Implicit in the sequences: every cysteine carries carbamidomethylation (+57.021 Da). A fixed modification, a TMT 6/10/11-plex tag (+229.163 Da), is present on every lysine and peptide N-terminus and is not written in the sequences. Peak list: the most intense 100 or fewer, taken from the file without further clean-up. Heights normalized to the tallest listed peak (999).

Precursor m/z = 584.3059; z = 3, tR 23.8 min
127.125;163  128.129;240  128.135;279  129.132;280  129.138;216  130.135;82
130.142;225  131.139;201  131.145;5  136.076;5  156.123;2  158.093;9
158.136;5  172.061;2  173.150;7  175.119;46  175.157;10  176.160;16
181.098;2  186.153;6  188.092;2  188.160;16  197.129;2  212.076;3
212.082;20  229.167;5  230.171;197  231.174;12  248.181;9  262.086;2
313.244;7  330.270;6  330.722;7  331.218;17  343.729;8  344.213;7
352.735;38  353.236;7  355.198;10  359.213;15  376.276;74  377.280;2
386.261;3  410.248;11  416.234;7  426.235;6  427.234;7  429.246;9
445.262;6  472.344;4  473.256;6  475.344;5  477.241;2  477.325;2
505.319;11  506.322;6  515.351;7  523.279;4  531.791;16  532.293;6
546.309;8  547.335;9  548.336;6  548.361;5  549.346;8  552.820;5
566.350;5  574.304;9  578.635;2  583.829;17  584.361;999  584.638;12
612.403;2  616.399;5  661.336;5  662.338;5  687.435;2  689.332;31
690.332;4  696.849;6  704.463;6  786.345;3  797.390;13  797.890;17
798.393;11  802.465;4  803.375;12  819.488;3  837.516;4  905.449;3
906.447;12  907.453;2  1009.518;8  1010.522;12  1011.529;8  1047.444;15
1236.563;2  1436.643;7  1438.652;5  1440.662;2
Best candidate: EGGTDNEDATKR, 0.99
PTMs: only the fixed ones; Molecular formula: C65[13C]8H121N19[15N]2O28; Precursor error: +3.4 ppm; Share of listed intensity explained: 60%; Residues the ladder does not order: A9-K11
Fragment ions: 175.12 y1 | 704.46 y4 | 352.74 y4++ | 819.49 y5 | 410.25 y5++ | 531.79 y7++ | 696.85 y11++ | 359.21 b1 | 416.23 b2 | 473.26 b3 | 574.30 b4 | 689.33 b5 | 803.38 b6 | 1047.44 b8 | 158.09 y1-NH3 | 515.35 y2-NH3 | 616.40 y3-NH3 | 687.44 y4-NH3 | 343.73 y4-H2O++ | 802.47 y5-NH3 | 523.28 y7-NH3++ | 786.35 b6-NH3 | 331.22 a1 | 445.26 a3 | 546.31 a4 | 661.34 a5 | 230.17 intact tag | 127.13 reporter ion | 128.13 reporter ion | 128.14 reporter ion | 129.13 reporter ion | 129.14 reporter ion | 130.14 reporter ion | 130.14 reporter ion | 131.14 reporter ion | 131.15 reporter ion | 231.17 intact tag iso1 | 353.24 y4++ iso1 | 532.29 y7++ iso1 | 690.33 b5 iso1

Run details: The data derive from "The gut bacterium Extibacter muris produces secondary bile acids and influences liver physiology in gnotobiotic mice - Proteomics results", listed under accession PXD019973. Source species: Mus musculus. The sample: material: liver. Proteins were digested with trypsin. These spectra were measured on Q Exactive HF.